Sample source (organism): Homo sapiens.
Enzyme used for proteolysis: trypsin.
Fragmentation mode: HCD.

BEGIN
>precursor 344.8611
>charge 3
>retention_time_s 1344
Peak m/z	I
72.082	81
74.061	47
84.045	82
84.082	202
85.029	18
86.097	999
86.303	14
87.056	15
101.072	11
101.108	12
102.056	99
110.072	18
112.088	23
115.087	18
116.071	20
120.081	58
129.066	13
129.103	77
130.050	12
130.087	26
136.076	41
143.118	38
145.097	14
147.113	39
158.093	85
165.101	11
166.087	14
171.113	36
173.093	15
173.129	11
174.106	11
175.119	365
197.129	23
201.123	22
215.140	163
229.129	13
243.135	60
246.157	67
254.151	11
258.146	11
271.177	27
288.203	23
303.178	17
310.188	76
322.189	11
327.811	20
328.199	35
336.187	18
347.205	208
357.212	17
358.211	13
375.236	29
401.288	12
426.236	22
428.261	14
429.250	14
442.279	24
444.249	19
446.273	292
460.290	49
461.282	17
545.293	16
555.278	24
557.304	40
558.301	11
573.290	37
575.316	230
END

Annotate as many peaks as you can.
y1 +R (175.119), y2 +A (246.157), y3 +T (347.205), y3^2 (174.106), y4 +L (460.290), b3 +KLD (357.212), b4 +S (444.249), b5 +E (573.290), y1-17 (158.093), y2-17 (229.129), y3-18^2 (165.101), y4-18 (442.279), b4-18 (426.236), b5-18 (555.278), a1 (101.108), a5 (545.293), int(TA-28) (145.097), int(TA) (173.093), int(LT-18) (197.129), int(LT) (215.140), int(EL) (243.135), imm. T (74.061), imm. E-18 (84.045), imm. K-17 (84.082), imm. L/I (86.097), imm. E (102.056), imm. R-17 (112.088)

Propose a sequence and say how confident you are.
KLDSELTAR (99%)